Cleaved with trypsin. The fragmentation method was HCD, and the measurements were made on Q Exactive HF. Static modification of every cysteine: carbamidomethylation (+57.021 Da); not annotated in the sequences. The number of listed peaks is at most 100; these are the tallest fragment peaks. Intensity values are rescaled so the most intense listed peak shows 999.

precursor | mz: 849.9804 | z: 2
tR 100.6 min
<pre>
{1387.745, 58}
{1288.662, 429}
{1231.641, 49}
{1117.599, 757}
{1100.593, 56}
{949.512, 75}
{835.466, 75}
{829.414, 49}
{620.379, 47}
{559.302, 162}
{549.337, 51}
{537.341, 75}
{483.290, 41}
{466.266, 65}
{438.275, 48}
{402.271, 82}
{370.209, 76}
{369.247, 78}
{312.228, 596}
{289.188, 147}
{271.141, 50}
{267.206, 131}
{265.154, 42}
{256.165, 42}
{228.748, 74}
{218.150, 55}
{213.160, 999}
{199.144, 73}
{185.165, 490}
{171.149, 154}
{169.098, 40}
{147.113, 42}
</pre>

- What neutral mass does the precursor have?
  1697.946 Da = 2 × (m/z − 1.00728).

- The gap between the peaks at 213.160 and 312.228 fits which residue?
  The two peaks differ by 99.068; this matches valine (V), residue mass 99.068.

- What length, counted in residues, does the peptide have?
  17 residues long.

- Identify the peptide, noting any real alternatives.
  VIVVGNPANTNAFIAAK
P(correct): 99%

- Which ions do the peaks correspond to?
  b2 213.160, y11 1117.599, b3 312.228, a2 185.165, y13 1288.662, y11++ 559.302, int. VV-CO 171.149, y3 289.188, y4 402.271, int. IVVG 369.247, int. VVGN 370.209, y9 949.512, y8 835.466, int. VV 199.144, y2 218.150, y5 549.337, int. VGN 271.141, y12 1231.641, y6 620.379, y1 147.113, int. VVG 256.165, int. PA 169.098

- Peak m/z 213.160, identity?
  The identity of the m/z 213.160 peak is b2: the first 2 residues (VI), charge 1+.